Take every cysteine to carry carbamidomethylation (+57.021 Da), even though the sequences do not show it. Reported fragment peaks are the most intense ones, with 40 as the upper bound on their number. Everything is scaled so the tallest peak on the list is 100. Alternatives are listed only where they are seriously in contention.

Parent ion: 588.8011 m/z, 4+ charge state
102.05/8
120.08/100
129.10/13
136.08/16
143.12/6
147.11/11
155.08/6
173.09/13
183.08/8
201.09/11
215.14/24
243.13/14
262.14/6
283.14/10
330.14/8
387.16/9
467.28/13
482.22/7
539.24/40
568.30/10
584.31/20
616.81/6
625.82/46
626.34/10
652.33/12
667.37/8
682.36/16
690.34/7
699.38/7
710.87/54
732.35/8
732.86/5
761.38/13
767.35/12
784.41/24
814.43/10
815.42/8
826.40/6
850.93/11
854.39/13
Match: GGGGNKLPGKLEAAFTSDLGGYDK, 90%
Modifications: none
Formula: C103H162N28O35
Mass error: -0.2 ppm
Intensity explained: 60%
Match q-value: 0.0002
Interpreted peaks: 120.08 -> immonium F; 539.24 -> y5; 784.41 -> b17-H2O++; 215.14 -> int LE-CO; 584.31 -> b7; 136.08 -> immonium Y; 243.13 -> int LE; 129.10 -> y1-H2O; 854.39 -> y8; 173.09 -> int EA-CO; 652.33 -> y6; 767.35 -> y7; 201.09 -> int EA; 147.11 -> y1; 850.93 -> b18++; 102.05 -> immonium E; 183.08 -> int EA-H2O; 699.38 -> b15++; 482.22 -> y4; 262.14 -> y2; 155.08 -> int PG

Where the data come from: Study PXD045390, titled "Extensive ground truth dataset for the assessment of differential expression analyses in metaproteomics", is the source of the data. A ground-truth metaproteomics dataset built to benchmark statistical methods for differential protein abundance. Six microbes were grown in biological quadruplicate under one or two conditions (temperature, light, medium, or closely related strains) and their peptides were mixed at defined ratios into three background matrices (mouse feces, sterile corn root, gnotobiotic mouse feces), giving 13 mixes of different complexity in quadruplicate; pure cultures were also measured. Digestion enzyme: trypsin. Acquisition: HCD on Orbitrap Exploris 480.